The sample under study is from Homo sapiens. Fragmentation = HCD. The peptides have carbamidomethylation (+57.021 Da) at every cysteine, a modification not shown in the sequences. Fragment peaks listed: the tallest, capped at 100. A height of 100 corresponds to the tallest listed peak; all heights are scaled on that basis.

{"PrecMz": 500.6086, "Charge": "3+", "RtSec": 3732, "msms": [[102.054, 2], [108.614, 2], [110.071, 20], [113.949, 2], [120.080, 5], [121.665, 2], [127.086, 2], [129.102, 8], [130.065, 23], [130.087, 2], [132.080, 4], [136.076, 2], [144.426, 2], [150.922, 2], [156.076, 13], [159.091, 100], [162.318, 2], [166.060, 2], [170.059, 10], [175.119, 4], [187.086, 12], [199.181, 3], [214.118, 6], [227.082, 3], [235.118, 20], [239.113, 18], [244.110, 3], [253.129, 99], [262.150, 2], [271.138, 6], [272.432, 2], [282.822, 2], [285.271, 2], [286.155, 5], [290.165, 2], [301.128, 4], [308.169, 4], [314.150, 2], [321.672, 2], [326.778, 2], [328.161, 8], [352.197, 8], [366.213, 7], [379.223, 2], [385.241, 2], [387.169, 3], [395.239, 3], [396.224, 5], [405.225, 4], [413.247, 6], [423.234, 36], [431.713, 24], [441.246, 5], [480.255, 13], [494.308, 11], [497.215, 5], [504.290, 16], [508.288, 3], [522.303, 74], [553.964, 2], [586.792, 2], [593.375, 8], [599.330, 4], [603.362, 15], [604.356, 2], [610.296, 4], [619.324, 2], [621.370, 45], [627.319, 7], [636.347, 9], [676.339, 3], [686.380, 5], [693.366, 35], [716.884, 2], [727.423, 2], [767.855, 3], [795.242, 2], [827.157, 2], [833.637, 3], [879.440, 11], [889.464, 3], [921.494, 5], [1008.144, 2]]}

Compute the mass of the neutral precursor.
It is 1498.804 Da, since (m/z − 1.00728) × 3 gives that value.

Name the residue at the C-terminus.
Histidine [H].

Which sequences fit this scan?
HTIAVVWGGVNIPH
Probability correct: 99%
Other possibilities: -

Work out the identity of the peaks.
110.071 -> imm(H); 156.076 -> y1; 159.091 -> imm(W); 214.118 -> internal-VN; 235.118 -> y2-H2O; 239.113 -> b2; 244.110 -> internal-WG; 253.129 -> y2; 271.138 -> internal-GVN; 286.155 -> internal-VW; 290.165 -> y5 2+; 301.128 -> internal-WGG; 328.161 -> internal-GGVN; 352.197 -> b3; 366.213 -> y3; 385.241 -> internal-TIAV; 395.239 -> a4; 405.225 -> b4-H2O; 423.234 -> b4; 431.713 -> y8-NH3 2+; 480.255 -> y4; 494.308 -> a5; 504.290 -> b5-H2O; 522.303 -> b5; 593.375 -> a6; 603.362 -> b6-H2O; 619.324 -> y6-NH3; 621.370 -> b6; 636.347 -> y6; 676.339 -> y7-NH3; 693.366 -> y7; 879.440 -> y8; 921.494 -> b9

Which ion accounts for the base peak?
The signal at m/z 159.091 is annotated imm(W): the immonium ion of tryptophan.

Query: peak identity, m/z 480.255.
Peak m/z 480.255 -> y4: the last 4 residues (NIPH), charge 1+.

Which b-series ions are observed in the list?
b2, b3, b4, b5, b6 and b9.